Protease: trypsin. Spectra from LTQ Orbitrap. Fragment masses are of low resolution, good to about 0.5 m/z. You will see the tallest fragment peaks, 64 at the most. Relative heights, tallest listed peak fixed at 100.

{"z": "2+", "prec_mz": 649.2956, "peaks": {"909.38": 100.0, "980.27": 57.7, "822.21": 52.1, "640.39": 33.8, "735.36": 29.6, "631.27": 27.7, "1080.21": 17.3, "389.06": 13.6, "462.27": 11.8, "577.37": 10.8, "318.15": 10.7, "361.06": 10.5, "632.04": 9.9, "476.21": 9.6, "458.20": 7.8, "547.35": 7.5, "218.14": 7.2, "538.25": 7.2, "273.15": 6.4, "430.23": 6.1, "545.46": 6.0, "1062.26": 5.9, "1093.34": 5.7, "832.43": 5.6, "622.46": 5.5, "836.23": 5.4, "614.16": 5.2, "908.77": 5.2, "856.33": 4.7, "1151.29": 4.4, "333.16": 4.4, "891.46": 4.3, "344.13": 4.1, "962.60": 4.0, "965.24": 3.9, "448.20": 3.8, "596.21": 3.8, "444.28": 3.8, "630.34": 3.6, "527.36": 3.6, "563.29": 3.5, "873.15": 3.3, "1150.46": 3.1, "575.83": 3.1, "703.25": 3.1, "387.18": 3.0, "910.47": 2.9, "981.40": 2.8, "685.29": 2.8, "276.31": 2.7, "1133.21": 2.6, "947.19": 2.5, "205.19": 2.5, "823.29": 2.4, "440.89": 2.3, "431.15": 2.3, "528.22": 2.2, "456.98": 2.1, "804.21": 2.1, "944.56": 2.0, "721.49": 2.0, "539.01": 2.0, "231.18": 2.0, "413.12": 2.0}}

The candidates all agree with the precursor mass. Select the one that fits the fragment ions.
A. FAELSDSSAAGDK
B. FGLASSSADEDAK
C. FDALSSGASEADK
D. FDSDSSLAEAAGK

Choice B (FGLASSSADEDAK). b and y ion matches: 6 for A, 22 for B, 7 for C and 5 for D.

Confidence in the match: firm
Annotation:
m/z 205.19: b2
m/z 218.14: y2
m/z 318.15: b3
m/z 333.16: y3
m/z 361.06: a4
m/z 389.06: b4
m/z 448.20: a5
m/z 458.20: b5-H2O
m/z 462.27: y4
m/z 476.21: b5
m/z 563.29: b6
m/z 577.37: y5
m/z 630.34: y6-H2O
m/z 631.27: y6-NH3
m/z 640.39: precursor-H2O^2
m/z 703.25: b8-H2O
m/z 721.49: b8
m/z 735.36: y7
m/z 804.21: y8-H2O
m/z 822.21: y8
m/z 823.29: y8 M+1
m/z 836.23: b9
m/z 891.46: y9-H2O
m/z 909.38: y9
m/z 910.47: y9 M+1
m/z 965.24: b10
m/z 980.27: y10
m/z 981.40: y10 M+1
m/z 1062.26: b11-H2O
m/z 1080.21: b11
m/z 1093.34: y11
m/z 1150.46: y12